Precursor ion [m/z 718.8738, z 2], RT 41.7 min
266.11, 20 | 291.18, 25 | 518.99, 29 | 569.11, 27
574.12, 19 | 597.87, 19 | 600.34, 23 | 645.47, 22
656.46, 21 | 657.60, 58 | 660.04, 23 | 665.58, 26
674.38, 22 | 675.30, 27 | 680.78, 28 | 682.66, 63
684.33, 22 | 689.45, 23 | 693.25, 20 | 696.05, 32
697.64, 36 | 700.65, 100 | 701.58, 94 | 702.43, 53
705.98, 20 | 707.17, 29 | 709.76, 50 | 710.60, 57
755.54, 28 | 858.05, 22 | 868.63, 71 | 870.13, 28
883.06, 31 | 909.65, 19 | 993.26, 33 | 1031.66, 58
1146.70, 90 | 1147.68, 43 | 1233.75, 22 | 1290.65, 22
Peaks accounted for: y3 291.18, y9 909.65, b6 684.33, b7 755.54, b8 868.63, b9 1031.66, b10 1146.70, b10++ 574.12, b11 1233.75, b12 1290.65, a6 656.46, p-H2O++ 709.76, b10 13C 1147.68
Candidate: RLEEVGALYDSGK [firm]
Molecular formula: C62H101N17O22 | Monoisotopic mass: 1435.7307 Da | Precursor mass error: +1.6 ppm | Matched intensity: 34% | Bond coverage: 8 of 12 | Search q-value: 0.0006 | Measured neutral mass: 1435.733 Da | Order not fixed by the main ion series: R1-E4, V5-G6

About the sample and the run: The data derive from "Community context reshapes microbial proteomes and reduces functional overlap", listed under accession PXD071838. Digestion was done with trypsin. Spectra were acquired by CID fragmentation. Fragment masses are of low resolution, good to about 0.5 m/z.